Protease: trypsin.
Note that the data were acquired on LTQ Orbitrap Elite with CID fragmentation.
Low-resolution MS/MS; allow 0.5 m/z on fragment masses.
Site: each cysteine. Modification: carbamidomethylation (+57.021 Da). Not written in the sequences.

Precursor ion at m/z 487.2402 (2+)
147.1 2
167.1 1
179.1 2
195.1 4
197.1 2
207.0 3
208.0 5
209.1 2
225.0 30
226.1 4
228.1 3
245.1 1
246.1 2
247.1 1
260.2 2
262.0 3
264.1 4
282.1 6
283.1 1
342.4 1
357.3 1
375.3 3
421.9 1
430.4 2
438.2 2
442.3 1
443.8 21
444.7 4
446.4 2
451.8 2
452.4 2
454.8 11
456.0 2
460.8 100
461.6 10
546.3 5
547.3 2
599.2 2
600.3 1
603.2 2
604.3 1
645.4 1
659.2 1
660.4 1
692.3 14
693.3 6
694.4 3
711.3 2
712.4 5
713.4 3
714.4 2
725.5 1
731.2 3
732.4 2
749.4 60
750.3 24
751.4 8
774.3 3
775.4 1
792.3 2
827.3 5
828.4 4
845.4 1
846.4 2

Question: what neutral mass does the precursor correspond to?
Using (m/z − 1.00728) × 2, the mass is 972.466 Da.

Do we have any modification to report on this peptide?
No.

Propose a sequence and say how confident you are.
SHGPGYLDK
Probability: 99%
Runners-up: n/a

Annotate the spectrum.
- 147.1: y1
- 262.0: y2
- 692.3: y6
- 749.4: y7
- 443.8: y8^2
- 225.0: b2
- 282.1: b3
- 712.4: b7
- 827.3: b8
- 207.0: b2-H2O
- 208.0: b2-NH3
- 264.1: b3-H2O
- 693.3: y6 13C
- 713.4: b7 13C
- 750.3: y7 13C

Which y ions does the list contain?
y1, y2, y6, y7 and y8.

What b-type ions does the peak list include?
b2, b3, b7 and b8.

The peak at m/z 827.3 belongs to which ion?
m/z 827.3 corresponds to b8, i.e. the first 8 residues (SHGPGYLD), charge 1+.

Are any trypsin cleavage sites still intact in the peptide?
None.